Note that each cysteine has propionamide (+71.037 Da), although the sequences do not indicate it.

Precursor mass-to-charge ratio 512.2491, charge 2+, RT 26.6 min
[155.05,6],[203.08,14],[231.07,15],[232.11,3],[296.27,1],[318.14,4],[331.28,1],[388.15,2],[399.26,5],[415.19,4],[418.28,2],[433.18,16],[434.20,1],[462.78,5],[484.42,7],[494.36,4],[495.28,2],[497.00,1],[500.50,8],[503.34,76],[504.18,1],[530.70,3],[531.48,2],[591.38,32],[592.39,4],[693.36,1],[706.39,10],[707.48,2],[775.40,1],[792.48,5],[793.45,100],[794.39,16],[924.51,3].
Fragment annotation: y3+ = 331.28, y4+ = 494.36, y5+ = 591.38, y6+ = 706.39, y7+ = 793.45, y8+ = 924.51, y8++ = 462.78, b2+ = 231.07, b3+ = 318.14, b4+ = 433.18, b6+ = 693.36, b7+ = 792.48, b4-H2O+ = 415.19, a2+ = 203.08, precursor-H2O++ = 503.34, b4+ iso1 = 434.20, y4+ iso1 = 495.28, y5+ iso1 = 592.39, y6+ iso1 = 707.48, y7+ iso1 = 794.39
Candidates, best first:
1. VMSDPYVGR [secure, 99%]
Modifications: none
Formula: C44H70N12O14S
Mass error: -1.8 ppm
Cleavages seen: 7 of 8
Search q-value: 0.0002
Neutral mass: 1022.484 Da

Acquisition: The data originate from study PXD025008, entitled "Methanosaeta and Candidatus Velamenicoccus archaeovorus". Sample details: run type: fraction series; organism: Methanosaeta and Candidatus Velamenicoccus archaeovorus (enrichment culture); material: cells; medium: methanogenic medium with limonene as carbon source; extract: 10 000 S pellet (10kS cells); fraction: gel slice 04. Enzyme used for proteolysis: trypsin. Peptides were fragmented with CID and the spectra were recorded on LTQ Orbitrap Velos. Low-resolution MS/MS; allow 0.5 m/z on fragment masses.